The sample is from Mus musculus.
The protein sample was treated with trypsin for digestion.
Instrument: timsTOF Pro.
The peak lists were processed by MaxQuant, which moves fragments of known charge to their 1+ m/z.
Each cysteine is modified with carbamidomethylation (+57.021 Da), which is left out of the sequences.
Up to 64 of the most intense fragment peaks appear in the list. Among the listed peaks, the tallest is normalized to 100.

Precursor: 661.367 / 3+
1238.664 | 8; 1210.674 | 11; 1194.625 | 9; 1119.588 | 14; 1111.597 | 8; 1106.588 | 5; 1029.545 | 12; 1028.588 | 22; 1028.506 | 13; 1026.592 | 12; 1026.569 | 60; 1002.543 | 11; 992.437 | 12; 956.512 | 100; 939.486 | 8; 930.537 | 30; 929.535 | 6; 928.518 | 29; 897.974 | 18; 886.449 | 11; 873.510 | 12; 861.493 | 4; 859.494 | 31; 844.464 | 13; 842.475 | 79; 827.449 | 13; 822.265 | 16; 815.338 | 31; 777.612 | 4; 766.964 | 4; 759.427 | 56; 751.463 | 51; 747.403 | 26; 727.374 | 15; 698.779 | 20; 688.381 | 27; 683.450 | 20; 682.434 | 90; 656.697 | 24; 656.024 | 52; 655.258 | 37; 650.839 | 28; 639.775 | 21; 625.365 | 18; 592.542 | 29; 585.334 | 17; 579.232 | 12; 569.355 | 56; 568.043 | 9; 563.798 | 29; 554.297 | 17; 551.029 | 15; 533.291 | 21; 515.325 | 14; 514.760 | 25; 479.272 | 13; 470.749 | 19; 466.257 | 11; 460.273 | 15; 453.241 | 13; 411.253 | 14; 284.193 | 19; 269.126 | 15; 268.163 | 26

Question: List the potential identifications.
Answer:
1. RWLLLCNPGLADLIAEK [99%]

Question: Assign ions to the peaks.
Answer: 269.126 (internal-NPG), 460.273 (y4), 569.355 (b4), 650.839 (y12 2+), 682.434 (b5), 688.381 (y6), 759.427 (y7), 842.475 (b6), 928.518 (a7), 929.535 (y9), 939.486 (b7-NH3), 956.512 (b7), 1026.592 (y10)